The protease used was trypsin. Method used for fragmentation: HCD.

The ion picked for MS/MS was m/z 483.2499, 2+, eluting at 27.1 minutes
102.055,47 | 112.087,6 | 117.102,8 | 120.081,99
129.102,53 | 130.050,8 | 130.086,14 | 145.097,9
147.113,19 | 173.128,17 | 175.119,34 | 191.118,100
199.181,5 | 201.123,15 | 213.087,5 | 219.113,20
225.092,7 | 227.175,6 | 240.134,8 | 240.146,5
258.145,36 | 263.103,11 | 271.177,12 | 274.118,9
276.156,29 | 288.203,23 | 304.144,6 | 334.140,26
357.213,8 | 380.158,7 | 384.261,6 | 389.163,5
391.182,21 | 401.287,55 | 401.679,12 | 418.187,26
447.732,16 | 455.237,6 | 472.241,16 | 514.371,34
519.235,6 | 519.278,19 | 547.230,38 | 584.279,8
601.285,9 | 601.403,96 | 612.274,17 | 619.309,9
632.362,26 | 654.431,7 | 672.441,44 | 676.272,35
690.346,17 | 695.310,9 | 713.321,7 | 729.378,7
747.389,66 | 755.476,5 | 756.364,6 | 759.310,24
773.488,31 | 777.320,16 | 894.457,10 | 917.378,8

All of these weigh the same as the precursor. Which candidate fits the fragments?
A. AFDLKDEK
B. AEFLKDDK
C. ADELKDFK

Answer: A (AFDLKDEK).

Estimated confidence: near certain, 99%
Interpreted peaks: 191.118 = a2; 120.081 = Imm-F; 747.389 = y6; 129.102 = y1-H2O; 102.055 = Imm-E; 258.145 = y2-H2O; 276.156 = y2; 334.140 = b3; 632.362 = y5; 391.182 = y3; 219.113 = b2; 147.113 = y1; 519.278 = y4; 690.346 = b6; 447.732 = y7(2+); 472.241 = internal DLKD; 130.086 = y1-NH3; 894.457 = y7; 357.213 = internal DLK; 729.378 = y6-H2O